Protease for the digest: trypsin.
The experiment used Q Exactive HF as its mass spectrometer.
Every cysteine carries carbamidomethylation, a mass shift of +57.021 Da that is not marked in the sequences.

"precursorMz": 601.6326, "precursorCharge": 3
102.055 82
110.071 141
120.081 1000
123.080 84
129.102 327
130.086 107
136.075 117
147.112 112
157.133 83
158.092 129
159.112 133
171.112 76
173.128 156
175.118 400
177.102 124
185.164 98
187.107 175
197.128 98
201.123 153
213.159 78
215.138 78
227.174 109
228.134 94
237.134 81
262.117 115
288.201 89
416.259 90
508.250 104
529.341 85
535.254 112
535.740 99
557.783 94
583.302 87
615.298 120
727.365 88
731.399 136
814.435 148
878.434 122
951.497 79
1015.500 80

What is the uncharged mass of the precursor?
Multiplying (m/z − 1.00728) by 3 gives a neutral mass of 1801.876 Da.

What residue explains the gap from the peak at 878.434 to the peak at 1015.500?
The gap is 137.066, which matches histidine (H), residue mass 137.059.

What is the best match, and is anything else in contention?
1) AGFNAIDVHM[Oxidation]SDILAGR | 0.99

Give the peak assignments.
120.081 [F immonium] | 175.118 [y1] | 814.435 [y8-CH4SO] | 110.071 [H immonium] | 731.399 [y7] | 158.092 [y1-NH3] | 878.434 [y8] | 615.298 [y11^2+] | 262.117 [internal FN] | 227.174 [internal IL] | 508.250 [y9^2+] | 557.783 [y10^2+] | 416.259 [y4] | 583.302 [y11-CH4SO^2+] | 529.341 [y5] | 237.134 [internal VH] | 1015.500 [y9] | 951.497 [y9-CH4SO]

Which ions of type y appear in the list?
y1, y4, y5, y7, y8, y9, y10 and y11.

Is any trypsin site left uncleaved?
None were missed.